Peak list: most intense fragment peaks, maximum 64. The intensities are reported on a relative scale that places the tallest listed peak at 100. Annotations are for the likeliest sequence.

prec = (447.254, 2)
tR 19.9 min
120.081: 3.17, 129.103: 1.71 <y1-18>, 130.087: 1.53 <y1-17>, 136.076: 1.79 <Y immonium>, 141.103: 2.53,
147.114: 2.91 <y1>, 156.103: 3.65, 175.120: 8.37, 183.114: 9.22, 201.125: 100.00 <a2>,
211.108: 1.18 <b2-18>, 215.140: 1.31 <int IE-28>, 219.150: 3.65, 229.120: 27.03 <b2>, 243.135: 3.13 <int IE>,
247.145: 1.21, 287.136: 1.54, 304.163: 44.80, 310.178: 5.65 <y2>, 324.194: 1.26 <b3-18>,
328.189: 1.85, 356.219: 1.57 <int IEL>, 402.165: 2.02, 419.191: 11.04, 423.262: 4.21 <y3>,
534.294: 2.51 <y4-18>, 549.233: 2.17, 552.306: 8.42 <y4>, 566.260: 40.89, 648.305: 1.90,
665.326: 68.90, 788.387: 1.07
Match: EVIELYK, high
Mods: none; Cleavages seen: 5 of 6; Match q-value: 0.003; Protein's organism: Acididesulfobacillus acetoxydans; Order taken from the database: E1-V2
Looks chimeric with: DIVFDER, 2+, precursor 447.22. Ions: y1 175.120, y2 304.163, b3 328.189, y3 419.191, y4 566.260, y5 665.326

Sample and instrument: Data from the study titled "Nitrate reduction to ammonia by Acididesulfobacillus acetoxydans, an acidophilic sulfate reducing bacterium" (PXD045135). Sample source (organism): Acididesulfobacillus acetoxydans. Recorded for this sample: strain: DSM 29876; material: cells; medium: anoxic basal medium with glycerol and yeast extract; time: mid-exponential phase; treatment: nitrate as electron acceptor (20 mM nitrate). Proteolytic enzyme: trypsin. How were the spectra acquired? On Orbitrap Exploris 480, using HCD.